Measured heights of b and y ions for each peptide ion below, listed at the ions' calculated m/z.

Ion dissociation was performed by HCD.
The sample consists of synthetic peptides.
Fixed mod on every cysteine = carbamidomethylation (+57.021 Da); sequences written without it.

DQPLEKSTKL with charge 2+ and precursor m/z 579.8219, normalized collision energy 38
• 132.102(8) "y1"
• 244.093(100) "b2"
• 260.197(24) "y2"
• 341.146(6) "b3"
• 353.211(2) "y6²⁺"
• 361.245(10) "y3"
• 409.753(4) "y7²⁺"
• 448.277(22) "y4"
• 458.279(61) "y8²⁺"
• 576.372(31) "y5"
• 705.414(33) "y6"
• 818.498(20) "y7"
• 915.551(65) "y8"

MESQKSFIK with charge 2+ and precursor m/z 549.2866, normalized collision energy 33
• 147.113(86) "y1"
• 260.197(26) "y2"
• 261.090(92) "b2"
• 348.122(13) "b3"
• 375.729(2) "y6²⁺"
• 407.265(12) "y3"
• 419.245(57) "y7²⁺"
• 419.692(1) "b7²⁺"
• 476.181(7) "b4"
• 483.766(29) "y8²⁺"
• 494.297(42) "y4"
• 604.276(4) "b5"
• 622.392(31) "y5"
• 750.451(13) "y6"
• 837.483(100) "y7"
• 951.460(9) "b8"
• 966.525(35) "y8"

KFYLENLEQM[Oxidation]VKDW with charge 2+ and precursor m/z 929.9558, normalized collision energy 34
• 205.097(20) "y1"
• 276.171(37) "b2"
• 320.124(17) "y2"
• 439.234(37) "b3"
• 448.219(100) "y3"
• 519.269(10) "b8²⁺"
• 547.287(23) "y4"
• 552.318(27) "b4"
• 583.298(7) "b9²⁺"
• 656.816(7) "b10²⁺"
• 681.361(30) "b5"
• 694.323(17) "y5"
• 795.404(20) "b6"
• 822.381(10) "y6"
• 827.911(13) "b13²⁺"
• 908.488(27) "b7"
• 951.424(10) "y7"
• 1037.530(27) "b8"
• 1064.508(3) "y8"
• 1165.589(20) "b9"
• 1178.551(7) "y9"
• 1307.594(7) "y10"
• 1312.624(7) "b10"
• 1411.693(7) "b11"

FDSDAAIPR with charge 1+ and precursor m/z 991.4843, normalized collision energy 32
• 175.119(8) "y1"
• 272.172(32) "y2"
• 385.256(7) "y3"
• 456.293(4) "y4"
• 465.162(5) "b4"
• 527.330(100) "y5"
• 536.199(7) "b5"
• 607.236(29) "b6"
• 720.320(4) "b7"
• 729.389(84) "y7"

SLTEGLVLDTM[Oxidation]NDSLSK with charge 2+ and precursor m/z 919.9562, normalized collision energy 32
• 147.113(7) "y1"
• 201.123(44) "b2"
• 234.145(24) "y2"
• 302.171(24) "b3"
• 347.229(8) "y3"
• 431.214(5) "b4"
• 434.261(32) "y4"
• 456.211(2) "y8²⁺"
• 488.235(21) "b5"
• 549.288(13) "y5"
• 570.266(3) "y10²⁺"
• 601.319(22) "b6"
• 619.800(2) "y11²⁺"
• 663.331(20) "y6"
• 700.388(11) "b7"
• 810.366(13) "y7"
• 911.414(42) "y8"
• 1026.441(67) "y9"
• 1139.525(100) "y10"
• 1238.593(57) "y11"
• 1351.677(10) "y12"
• 1408.699(21) "y13"
• 1537.741(4) "y14"
• 1638.789(3) "y15"

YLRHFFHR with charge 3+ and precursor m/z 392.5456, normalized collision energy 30
• 156.593(6) "y2²⁺"
• 175.119(82) "y1"
• 230.127(6) "y3²⁺"
• 285.661(13) "b4²⁺"
• 303.661(13) "y4²⁺"
• 312.178(64) "y2"
• 359.195(7) "b5²⁺"
• 372.190(15) "y5²⁺"
• 432.729(2) "b6²⁺"
• 433.256(42) "b3"
• 450.241(38) "y6²⁺"
• 459.246(86) "y3"
• 501.259(2) "b7²⁺"
• 506.783(100) "y7²⁺"
• 570.315(49) "b4"
• 606.315(37) "y4"
• 717.383(9) "b5"
• 743.374(13) "y5"
• 864.452(7) "b6"

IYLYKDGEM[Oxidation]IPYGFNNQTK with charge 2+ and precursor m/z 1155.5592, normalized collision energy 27
• 248.160(5) "y2"
• 277.155(24) "b2"
• 376.219(2) "y3"
• 390.239(21) "b3"
• 490.262(6) "y4"
• 553.302(5) "b4"
• 604.305(11) "y5"
• 681.397(3) "b5"
• 751.373(5) "y6"
• 796.424(15) "b6"
• 808.395(18) "y7"
• 879.412(11) "y15²⁺"
• 960.943(13) "y16²⁺"
• 971.458(5) "y8"
• 982.488(10) "b8"
• 1017.485(13) "y17²⁺"
• 1068.511(100) "y9"
• 1099.017(5) "y18²⁺"
• 1129.523(8) "b9"
• 1181.595(10) "y10"
• 1242.608(26) "b10"
• 1328.630(6) "y11"
• 1457.673(2) "y12"
• 1502.724(3) "b12"
• 1514.694(11) "y13"
• 1629.721(11) "y14"
• 1757.816(5) "y15"
• 1920.880(2) "y16"

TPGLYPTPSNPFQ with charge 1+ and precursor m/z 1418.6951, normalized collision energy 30
• 199.108(9) "b2"
• 256.129(6) "b3"
• 369.213(12) "b4"
• 391.198(61) "y3"
• 505.241(16) "y4"
• 532.277(31) "b5"
• 629.329(9) "b6"
• 689.325(93) "y6"
• 730.377(16) "b7"
• 887.426(100) "y8"
• 1028.505(22) "b10"
• 1050.489(32) "y9"

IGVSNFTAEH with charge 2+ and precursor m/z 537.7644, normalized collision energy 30
• 156.077(23) "y1"
• 171.113(33) "b2"
• 270.181(15) "b3"
• 285.119(14) "y2"
• 356.156(18) "y3"
• 457.204(29) "y4"
• 604.273(34) "y5"
• 718.315(30) "y6"
• 805.348(100) "y7"
• 904.416(19) "y8"
• 961.437(72) "y9"

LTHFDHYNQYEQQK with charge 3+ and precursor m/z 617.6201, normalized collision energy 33
• 147.113(63) "y1"
• 215.139(44) "b2"
• 275.171(44) "y2"
• 348.172(4) "y5²⁺"
• 352.198(43) "b3"
• 376.180(49) "b6²⁺"
• 403.230(30) "y3"
• 412.201(3) "y6²⁺"
• 457.711(33) "b7²⁺"
• 469.222(4) "y7²⁺"
• 499.266(9) "b4"
• 514.733(45) "b8²⁺"
• 532.273(70) "y4"
• 550.754(8) "y8²⁺"
• 578.762(74) "b9²⁺"
• 614.293(30) "b5"
• 619.283(39) "y9²⁺"
• 660.294(28) "b10²⁺"
• 676.797(24) "y10²⁺"
• 695.336(100) "y5"
• 724.815(29) "b11²⁺"
• 750.331(81) "y11²⁺"
• 751.352(69) "b6"
• 788.844(5) "b12²⁺"
• 818.861(84) "y12²⁺"
• 823.394(44) "y6"
• 852.874(3) "b13²⁺"
• 869.384(29) "y13²⁺"
• 914.416(14) "b7"
• 937.437(81) "y7"
• 1028.458(12) "b8"
• 1100.501(29) "y8"
• 1156.517(9) "b9"
• 1237.560(10) "y9"
• 1319.580(5) "b10"
• 1352.587(10) "y10"
• 1448.623(5) "b11"
• 1499.655(5) "y11"
• 1576.682(1) "b12"